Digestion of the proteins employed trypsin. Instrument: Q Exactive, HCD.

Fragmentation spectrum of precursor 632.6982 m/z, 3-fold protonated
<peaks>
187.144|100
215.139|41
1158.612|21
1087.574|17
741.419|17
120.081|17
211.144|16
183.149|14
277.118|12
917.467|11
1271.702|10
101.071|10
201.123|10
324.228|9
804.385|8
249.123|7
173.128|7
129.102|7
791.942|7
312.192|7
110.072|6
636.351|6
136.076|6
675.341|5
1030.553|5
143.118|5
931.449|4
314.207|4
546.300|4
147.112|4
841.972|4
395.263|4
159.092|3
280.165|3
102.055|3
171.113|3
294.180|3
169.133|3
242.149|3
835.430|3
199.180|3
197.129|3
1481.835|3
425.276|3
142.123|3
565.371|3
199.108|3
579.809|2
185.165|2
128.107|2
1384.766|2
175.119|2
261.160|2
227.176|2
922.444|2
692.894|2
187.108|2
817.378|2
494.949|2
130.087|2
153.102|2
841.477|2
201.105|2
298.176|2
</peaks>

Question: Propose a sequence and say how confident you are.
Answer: TLVTPLLAGLLEENREK
Conf.: near certain

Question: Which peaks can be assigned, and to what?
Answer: 102.055 = immonium E | 129.102 = y_1-H2O | 130.087 = y_1-NH3 | 143.118 = int GL-CO | 147.112 = y_1 | 171.113 = int GL | 173.128 = int VT-CO | 183.149 = int PL-CO | 187.144 = a_2 | 197.129 = b_2-H2O | 199.108 = int TP | 199.180 = int LL-CO | 201.123 = int VT | 211.144 = int PL | 215.139 = b_2 | 227.176 = int LL | 242.149 = int LAG | 280.165 = int VTP-H2O | 294.180 = int TPL-H2O | 298.176 = int VTP | 312.192 = int TPL | 314.207 = b_3 | 324.228 = int PLL | 395.263 = int PLLA | 425.276 = int TPLL | 546.300 = y_4 | 565.371 = int PLLAGL | 579.809 = y_10++ | 636.351 = y_11++ | 675.341 = y_5 | 692.894 = y_12++ | 741.419 = y_13++ | 791.942 = y_14++ | 804.385 = y_6 | 841.477 = y_15++ | 841.972 = y_15++ M+1 | 917.467 = y_7 | 1030.553 = y_8 | 1087.574 = y_9 | 1158.612 = y_10 | 1271.702 = y_11 | 1481.835 = y_13

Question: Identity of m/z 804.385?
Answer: Ion: y_6. m/z: 804.385. Corresponds to the last 6 residues (EENREK), charge 1+.

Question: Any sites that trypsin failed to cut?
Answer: 1 (after R15).